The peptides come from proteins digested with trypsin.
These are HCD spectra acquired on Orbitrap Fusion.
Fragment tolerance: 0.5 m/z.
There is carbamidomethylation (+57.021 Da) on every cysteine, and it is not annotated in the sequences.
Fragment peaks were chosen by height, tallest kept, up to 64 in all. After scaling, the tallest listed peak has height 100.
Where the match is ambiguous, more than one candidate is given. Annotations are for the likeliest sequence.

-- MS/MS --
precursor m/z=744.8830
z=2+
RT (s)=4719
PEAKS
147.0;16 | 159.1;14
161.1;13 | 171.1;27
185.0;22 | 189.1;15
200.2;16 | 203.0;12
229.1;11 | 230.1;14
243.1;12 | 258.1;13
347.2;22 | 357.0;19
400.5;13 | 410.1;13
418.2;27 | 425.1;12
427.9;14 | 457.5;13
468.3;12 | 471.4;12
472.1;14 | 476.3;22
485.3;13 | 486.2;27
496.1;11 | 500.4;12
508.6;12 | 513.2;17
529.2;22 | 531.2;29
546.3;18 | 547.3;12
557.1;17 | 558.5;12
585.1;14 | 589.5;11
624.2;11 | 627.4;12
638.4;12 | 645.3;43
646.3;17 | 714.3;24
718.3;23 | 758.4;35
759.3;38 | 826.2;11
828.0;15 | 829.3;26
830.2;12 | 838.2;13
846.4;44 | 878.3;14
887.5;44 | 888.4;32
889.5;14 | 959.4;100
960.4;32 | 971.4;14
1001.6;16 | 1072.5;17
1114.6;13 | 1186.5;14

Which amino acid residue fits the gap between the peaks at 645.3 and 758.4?
The gap equals 113.1 and corresponds to leucine or isoleucine (L/I), which has a residue mass of 113.1.

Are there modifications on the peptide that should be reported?
No modification to report.

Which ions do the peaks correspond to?
147.0 [y1]; 185.0 [b2-H2O]; 203.0 [b2]; 357.0 [b4-H2O]; 418.2 [y4]; 472.1 [b5-NH3]; 529.2 [y5-NH3]; 546.3 [y5]; 585.1 [b6-NH3]; 645.3 [y6]; 646.3 [y6 M+1]; 758.4 [y7]; 826.2 [b8-H2O]; 887.5 [y8]; 888.4 [y8 M+1]; 1114.6 [y10]

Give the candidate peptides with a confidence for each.
DSGDNLEIVQSLAK
Est. probability: 99%